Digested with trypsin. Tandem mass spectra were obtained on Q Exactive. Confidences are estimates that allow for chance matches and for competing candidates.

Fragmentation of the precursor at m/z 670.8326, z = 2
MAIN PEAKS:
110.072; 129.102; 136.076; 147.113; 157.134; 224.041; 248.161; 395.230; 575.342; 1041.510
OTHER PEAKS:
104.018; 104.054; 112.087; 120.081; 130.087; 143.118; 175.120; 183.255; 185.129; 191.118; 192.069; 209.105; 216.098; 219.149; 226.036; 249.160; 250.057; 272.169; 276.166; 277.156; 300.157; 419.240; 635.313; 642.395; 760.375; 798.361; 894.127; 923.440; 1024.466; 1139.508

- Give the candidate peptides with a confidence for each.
  1. AIDTYSDRFPR (0.99)

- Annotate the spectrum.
  1041.510 [y(8)], 157.134 [a(2)], 575.342 [y(4)], 136.076 [Imm-Y], 175.120 [y(1)], 120.081 [Imm-F], 1139.508 [y(9)-NH3], 185.129 [b(2)], 760.375 [y(6)-NH3], 419.240 [y(3)], 923.440 [y(7)-NH3], 300.157 [b(3)], 112.087 [Imm-R-NH3], 272.169 [y(2)], 635.313 [y(10)++]

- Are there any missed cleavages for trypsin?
  n = 1; after R8.

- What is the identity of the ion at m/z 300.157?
  The peak at m/z 300.157 is the ion b(3), which here means the first 3 residues (AID), charge 1+.